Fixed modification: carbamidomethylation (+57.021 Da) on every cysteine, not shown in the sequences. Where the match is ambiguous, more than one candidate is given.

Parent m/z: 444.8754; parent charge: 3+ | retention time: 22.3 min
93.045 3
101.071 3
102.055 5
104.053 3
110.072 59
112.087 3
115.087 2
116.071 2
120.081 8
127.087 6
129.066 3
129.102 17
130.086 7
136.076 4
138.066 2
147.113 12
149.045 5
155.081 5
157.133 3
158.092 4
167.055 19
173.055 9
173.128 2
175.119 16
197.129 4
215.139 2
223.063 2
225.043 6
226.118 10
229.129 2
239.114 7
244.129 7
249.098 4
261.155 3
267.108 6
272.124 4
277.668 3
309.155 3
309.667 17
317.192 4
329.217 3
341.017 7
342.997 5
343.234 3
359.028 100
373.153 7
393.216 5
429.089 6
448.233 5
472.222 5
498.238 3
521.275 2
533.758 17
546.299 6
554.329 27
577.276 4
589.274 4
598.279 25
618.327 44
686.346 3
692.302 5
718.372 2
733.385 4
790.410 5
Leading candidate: HEAFRDEMAAR
Est. probability: 99%
PTMs: none | Formula: C55H85N19O18S | Monoisotopic mass: 1331.6041 Da | Error: +0.2 ppm | Intensity explained: 32% | Bonds covered: 8 of 10 | Species: Sparus aurata | Precursor neutral mass: 1331.604 Da | Stretches of unproven order: F4-R5
Fragment ions: 110.07: immonium H, 598.28: y10++, 533.76: y9++, 175.12: y1, 120.08: immonium F, 239.11: a2, 267.11: b2, 448.23: y4, 692.30: y6, 102.06: immonium E, 158.09: y1-NH3, 577.28: y5, 249.10: b2-H2O, 317.19: y3, 589.27: y10-H2O++, 104.05: immonium M, 498.24: y8++, 112.09: immonium R-NH3, 229.13: y2-NH3

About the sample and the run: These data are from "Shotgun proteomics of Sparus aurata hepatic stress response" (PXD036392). The sample material stems from Sparus aurata. Conditions of this sample: material: liver; trial: hypoxia; time: 48 h. Cleaved with trypsin. Acquisition was done on Q Exactive.